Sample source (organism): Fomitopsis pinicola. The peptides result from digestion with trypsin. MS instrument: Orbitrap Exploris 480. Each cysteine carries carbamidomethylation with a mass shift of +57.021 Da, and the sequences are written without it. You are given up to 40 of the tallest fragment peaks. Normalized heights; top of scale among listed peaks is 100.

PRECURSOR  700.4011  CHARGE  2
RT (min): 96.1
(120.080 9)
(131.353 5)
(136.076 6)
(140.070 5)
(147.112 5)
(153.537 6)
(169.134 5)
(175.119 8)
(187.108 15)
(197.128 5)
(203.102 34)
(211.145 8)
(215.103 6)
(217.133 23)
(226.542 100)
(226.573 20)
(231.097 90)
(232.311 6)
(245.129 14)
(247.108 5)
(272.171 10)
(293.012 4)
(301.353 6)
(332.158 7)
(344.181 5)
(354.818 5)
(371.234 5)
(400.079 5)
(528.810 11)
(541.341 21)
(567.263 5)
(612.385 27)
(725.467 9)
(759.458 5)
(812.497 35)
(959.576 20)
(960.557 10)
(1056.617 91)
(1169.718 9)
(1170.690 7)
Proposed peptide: TELPFSLAGLVPR [high]
Formula: C65H106N16O18; Mass error: +0.4 ppm; Explained intensity: 66%; Backbone bonds with an ion: 10 of 12; Order not fixed by the main ion series: T1-E2, G9-L10
Peak identities:
1056.617: y10
231.097: b2
812.497: y8
203.102: a2
612.385: y6
217.133: internal PF-CO
541.341: y5
959.576: y9
245.129: internal PF
528.810: y10++
272.171: y2
120.080: imm(F)
1169.718: y11
725.467: y7
175.119: y1
211.145: internal LP
332.158: internal PFS
371.234: y3
197.128: internal VP
344.181: b3
169.134: internal VP-CO